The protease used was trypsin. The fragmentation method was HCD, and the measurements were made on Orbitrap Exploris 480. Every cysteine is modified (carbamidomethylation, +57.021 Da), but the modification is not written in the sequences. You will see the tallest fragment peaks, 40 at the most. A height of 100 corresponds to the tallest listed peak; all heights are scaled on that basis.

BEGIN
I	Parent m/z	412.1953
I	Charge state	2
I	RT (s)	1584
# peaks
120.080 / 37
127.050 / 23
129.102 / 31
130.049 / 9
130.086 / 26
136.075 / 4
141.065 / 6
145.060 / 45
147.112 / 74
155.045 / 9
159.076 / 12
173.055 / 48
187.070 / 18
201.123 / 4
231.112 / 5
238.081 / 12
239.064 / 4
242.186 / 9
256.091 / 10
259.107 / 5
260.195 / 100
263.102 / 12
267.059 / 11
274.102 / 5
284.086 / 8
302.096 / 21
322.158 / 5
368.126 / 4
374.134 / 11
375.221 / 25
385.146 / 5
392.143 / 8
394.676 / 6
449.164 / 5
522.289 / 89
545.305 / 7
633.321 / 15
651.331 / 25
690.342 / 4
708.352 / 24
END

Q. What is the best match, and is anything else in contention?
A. N[Deamidated]GEFDIK 99%

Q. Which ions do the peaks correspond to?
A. 120.080 = imm(F); 129.102 = y1-H2O; 130.086 = y1-NH3; 145.060 = a2; 147.112 = y1; 155.045 = b2-H2O; 159.076 = internal-GE-CO; 173.055 = b2; 187.070 = internal-GE; 242.186 = y2-H2O; 260.195 = y2; 263.102 = internal-FD; 274.102 = a3; 284.086 = b3-H2O; 302.096 = b3; 374.134 = internal-EFD-H2O; 375.221 = y3; 392.143 = internal-EFD; 449.164 = b4; 522.289 = y4; 633.321 = y5-H2O; 651.331 = y5; 690.342 = y6-H2O; 708.352 = y6

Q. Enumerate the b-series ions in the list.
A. b2, b3 and b4.

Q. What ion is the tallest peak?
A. It is y2 at m/z 260.195: the last 2 residues (IK), charge 1+.